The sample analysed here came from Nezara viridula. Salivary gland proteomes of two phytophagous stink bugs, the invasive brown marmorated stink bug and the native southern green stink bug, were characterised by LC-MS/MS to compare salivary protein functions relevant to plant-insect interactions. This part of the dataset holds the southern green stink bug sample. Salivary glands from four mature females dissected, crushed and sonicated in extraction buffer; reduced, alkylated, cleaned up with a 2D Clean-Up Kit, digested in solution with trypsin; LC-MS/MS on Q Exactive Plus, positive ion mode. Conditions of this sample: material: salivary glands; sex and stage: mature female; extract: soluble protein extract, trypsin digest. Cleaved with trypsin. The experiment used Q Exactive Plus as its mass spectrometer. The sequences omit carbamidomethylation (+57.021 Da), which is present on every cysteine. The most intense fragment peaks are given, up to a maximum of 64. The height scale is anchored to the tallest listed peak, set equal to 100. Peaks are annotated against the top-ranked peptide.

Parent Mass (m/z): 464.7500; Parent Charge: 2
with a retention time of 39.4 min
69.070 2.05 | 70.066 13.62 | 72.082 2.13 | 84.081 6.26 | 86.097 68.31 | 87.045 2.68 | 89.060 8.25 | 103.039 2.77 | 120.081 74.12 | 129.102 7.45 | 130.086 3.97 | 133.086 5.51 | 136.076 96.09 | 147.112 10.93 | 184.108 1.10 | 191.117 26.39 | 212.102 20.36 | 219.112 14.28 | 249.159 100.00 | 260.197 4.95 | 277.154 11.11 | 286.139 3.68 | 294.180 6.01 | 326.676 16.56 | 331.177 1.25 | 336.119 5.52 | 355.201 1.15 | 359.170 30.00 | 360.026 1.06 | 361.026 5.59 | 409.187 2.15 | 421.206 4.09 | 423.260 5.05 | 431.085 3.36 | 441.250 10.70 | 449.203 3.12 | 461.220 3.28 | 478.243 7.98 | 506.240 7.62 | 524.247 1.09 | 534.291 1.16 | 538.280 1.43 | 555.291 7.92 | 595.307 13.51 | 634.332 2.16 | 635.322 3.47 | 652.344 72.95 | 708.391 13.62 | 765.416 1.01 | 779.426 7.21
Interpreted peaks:
- imm. P, 70.066
- imm. K-NH3, 84.081
- imm. L/I, 86.097
- imm. F, 120.081
- y_1-H2O, 129.102
- y_1-NH3, 130.086
- imm. Y, 136.076
- y_1, 147.112
- PN-CO internal, 184.108
- PN internal, 212.102
- a_2, 249.159
- b_2, 277.154
- y_2, 294.180
- y_5^2, 326.676
- PNF internal, 359.170
- NFF internal, 409.187
- y_3, 441.250
- PNFF internal, 506.240
- y_4, 555.291
- b_5, 635.322
- y_5, 652.344
Best match: YIPNFFK
Probability correct: 99%
PTMs: none | Calculated mass: 927.4854 Da | Precursor mass error: +0.0 ppm | Bonds covered: 5 of 6 | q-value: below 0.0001 | Order taken from the database: Y1-I2